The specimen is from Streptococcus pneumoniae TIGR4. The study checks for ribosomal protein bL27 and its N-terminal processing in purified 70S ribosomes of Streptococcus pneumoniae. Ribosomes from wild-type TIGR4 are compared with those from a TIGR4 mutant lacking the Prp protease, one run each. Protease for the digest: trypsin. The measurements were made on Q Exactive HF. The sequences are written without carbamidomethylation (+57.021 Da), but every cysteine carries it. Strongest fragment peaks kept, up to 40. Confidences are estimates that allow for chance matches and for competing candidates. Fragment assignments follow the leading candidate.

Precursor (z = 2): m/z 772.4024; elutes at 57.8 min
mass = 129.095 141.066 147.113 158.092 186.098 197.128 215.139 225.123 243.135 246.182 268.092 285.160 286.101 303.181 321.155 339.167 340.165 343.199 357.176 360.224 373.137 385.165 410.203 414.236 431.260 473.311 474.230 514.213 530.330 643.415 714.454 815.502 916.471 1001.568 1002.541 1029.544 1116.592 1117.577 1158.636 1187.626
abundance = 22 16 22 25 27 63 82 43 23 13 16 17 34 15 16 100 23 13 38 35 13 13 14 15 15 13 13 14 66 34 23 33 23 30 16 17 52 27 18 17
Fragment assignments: {"y1 +K": 147.113, "y2 +V": 246.182, "y3 +N": 360.224, "y4 +L": 473.311, "y5 +G": 530.330, "y6 +L": 643.415, "y7 +A": 714.454, "y8 +T": 815.502, "y10 +GE": 1001.568, "y11 +N[Deamidated]": 1116.592, "y12 +A": 1187.626, "b2 +EL": 243.135, "b3 +N": 357.176, "y3-NH3": 343.199, "b2-H2O": 225.123, "b3-H2O": 339.167, "b4-H2O": 410.203, "a2": 215.139, "internal AN[Deamidated]GE": 373.137}
Best hit: ELNAN[Deamidated]GETALGLNVK (98%)
Monoisotopic mass: 1542.7890 Da; Backbone bonds with an ion: 12 of 14; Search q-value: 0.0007; Protein: Conserved domain protein (SP_1363, A0A0H2UQG8); Measured neutral mass: 1542.790 Da; Order taken from the database: E1-L2, G6-E7